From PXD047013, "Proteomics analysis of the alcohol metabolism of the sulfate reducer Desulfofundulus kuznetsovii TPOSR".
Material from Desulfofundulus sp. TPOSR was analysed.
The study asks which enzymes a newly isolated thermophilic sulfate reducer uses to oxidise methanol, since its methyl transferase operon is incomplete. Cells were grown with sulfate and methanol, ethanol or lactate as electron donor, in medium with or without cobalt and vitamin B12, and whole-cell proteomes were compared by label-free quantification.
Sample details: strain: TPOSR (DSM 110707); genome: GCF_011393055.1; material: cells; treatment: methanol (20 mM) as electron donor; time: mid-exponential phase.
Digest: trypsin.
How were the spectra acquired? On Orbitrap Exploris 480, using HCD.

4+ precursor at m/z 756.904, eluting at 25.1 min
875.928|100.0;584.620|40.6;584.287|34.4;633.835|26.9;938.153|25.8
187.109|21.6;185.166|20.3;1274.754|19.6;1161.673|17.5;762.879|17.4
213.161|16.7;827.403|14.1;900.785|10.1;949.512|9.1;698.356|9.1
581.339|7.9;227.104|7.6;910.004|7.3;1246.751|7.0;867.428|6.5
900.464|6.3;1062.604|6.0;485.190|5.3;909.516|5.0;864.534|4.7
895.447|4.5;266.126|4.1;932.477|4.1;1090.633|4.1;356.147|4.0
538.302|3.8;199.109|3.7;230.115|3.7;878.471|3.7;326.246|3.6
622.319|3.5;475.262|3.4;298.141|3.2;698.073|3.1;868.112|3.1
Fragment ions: [(633.835, "y(13)++"), (698.356, "y(14)++"), (762.879, "y(15)++"), (827.403, "y(16)++"), (875.928, "y(17)++"), (584.287, "y(17)+++"), (932.477, "y(18)++"), (867.428, "y(25)+++"), (900.464, "y(26)+++"), (938.153, "y(27)+++"), (213.161, "b(2)"), (326.246, "b(3)"), (864.534, "b(8)"), (1090.633, "b(10)"), (1161.673, "b(11)"), (581.339, "b(11)++"), (1274.754, "b(12)"), (185.166, "a(2)"), (199.109, "internal-PE-CO"), (227.104, "internal-PE"), (298.141, "internal-APE"), (356.147, "internal-PEE"), (485.190, "internal-PEEE"), (584.620, "y(17)+++ iso1")]
Best candidate: LVLVDRPAPEALPEEEPAEAAAERPAGAR
Confidence in the match: 90%
PTMs: none
Calculated monoisotopic mass: 3023.5676 Da
Intensity explained: 80%
Bond coverage: 11 of 28
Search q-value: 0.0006
Protein: NADH-quinone oxidoreductase subunit I (SAMN02745219_02984, A0A1M6KW33)